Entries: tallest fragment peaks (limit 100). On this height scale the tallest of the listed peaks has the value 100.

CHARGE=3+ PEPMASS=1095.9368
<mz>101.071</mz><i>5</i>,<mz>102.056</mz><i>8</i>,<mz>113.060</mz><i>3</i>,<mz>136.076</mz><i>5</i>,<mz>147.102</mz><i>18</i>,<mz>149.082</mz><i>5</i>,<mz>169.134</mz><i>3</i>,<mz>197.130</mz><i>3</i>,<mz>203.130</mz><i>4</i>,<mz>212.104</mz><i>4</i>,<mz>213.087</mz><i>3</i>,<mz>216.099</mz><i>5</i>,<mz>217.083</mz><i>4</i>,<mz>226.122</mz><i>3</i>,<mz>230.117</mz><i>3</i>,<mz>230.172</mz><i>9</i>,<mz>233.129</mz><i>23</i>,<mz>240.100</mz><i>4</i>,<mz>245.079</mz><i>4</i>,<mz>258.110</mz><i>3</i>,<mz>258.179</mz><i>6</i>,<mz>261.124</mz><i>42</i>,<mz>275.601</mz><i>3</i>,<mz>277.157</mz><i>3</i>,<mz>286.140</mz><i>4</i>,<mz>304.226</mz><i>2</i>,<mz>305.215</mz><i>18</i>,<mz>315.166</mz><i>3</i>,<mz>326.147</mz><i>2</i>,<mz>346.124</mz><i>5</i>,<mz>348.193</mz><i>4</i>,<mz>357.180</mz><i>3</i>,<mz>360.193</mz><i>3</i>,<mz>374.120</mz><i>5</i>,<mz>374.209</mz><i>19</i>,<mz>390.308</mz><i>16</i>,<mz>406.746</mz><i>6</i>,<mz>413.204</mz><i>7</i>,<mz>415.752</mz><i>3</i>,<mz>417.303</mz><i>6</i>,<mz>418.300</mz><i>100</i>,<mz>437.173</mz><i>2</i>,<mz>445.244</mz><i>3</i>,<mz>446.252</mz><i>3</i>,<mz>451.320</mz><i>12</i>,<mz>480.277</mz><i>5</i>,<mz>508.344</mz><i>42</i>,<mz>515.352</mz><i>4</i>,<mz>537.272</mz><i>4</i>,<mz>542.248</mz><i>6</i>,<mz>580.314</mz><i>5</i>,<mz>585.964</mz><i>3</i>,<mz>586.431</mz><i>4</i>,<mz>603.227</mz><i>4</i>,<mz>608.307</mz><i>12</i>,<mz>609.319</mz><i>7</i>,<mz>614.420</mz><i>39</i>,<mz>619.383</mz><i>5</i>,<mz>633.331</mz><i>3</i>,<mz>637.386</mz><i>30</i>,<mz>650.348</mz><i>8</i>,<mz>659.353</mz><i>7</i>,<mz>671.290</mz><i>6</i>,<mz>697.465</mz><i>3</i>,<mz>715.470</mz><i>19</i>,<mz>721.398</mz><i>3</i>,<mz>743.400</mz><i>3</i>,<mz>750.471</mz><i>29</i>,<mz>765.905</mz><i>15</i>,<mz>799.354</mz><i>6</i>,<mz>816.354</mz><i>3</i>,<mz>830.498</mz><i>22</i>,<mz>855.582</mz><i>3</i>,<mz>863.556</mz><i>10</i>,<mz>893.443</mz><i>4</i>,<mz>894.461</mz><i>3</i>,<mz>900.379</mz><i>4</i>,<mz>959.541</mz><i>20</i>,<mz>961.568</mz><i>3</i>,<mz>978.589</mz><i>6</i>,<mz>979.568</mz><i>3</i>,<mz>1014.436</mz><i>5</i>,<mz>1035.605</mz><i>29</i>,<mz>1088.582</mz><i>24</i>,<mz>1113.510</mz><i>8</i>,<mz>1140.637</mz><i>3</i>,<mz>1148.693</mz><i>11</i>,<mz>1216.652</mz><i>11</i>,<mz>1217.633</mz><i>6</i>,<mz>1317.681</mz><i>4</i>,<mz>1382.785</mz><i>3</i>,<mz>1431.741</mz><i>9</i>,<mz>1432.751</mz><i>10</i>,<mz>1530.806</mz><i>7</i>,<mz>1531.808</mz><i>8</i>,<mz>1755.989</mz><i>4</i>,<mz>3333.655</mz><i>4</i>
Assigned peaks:
418.30 → b1+
508.34 → y2+
261.12 → internal PY
614.42 → b3+
637.39 → y3+
1035.61 → y7+
750.47 → y4+
1088.58 → b7+
233.13 → internal PY-CO
830.50 → b5+
959.54 → b6+
374.21 → internal PYI
715.47 → b4+
305.22 → tag ion
390.31 → a1+
608.31 → internal PYIYA
451.32 → y1+
1216.65 → b8+
1148.69 → y8+
863.56 → y5+
1432.75 → b10+ 13C
1431.74 → b10+
102.06 → immonium E
1531.81 → b11+ 13C
1530.81 → b11+
413.20 → internal PVTD
978.59 → y6+
542.25 → internal PVTDE
671.29 → internal PVTDEE
216.10 → internal TN
136.08 → immonium Y
346.12 → internal TDE
374.12 → internal DEE
619.38 → y3-H2O+
101.07 → immonium Q
240.10 → internal EQ-H2O
1317.68 → b9+
245.08 → internal DE
1755.99 → y13+
537.27 → internal PYIY
217.08 → internal TD
286.14 → internal IGD
515.35 → b2+
348.19 → internal IYA
586.43 → a3+
315.17 → internal TNV
721.40 → internal PYIYAI
258.11 → internal EQ
1382.79 → y10+
277.16 → internal YI
197.13 → internal PV
357.18 → internal AIGD
169.13 → internal PV-CO
360.19 → internal VPY
697.47 → b4-H2O+
Putative IDs:
1. [+304.2071]-IPVTDEEQTNVPYIYAIGDILEGK[+304.2071] (99%)
Elemental formula: C137[13C]14H239N29[15N]4O47 | Calculated mass: 3284.7677 Da | Cleavages seen: 20 of 23 | Neutral mass: 3284.789 Da

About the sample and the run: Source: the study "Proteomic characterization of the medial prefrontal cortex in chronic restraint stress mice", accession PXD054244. Material from Mus musculus was analysed. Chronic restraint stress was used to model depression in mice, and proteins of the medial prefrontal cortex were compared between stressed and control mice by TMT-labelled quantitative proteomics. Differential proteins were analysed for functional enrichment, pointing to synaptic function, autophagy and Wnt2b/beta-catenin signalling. Sample conditions: material: medial prefrontal cortex. Protease used: trypsin. Spectrometer: Orbitrap Fusion Lumos.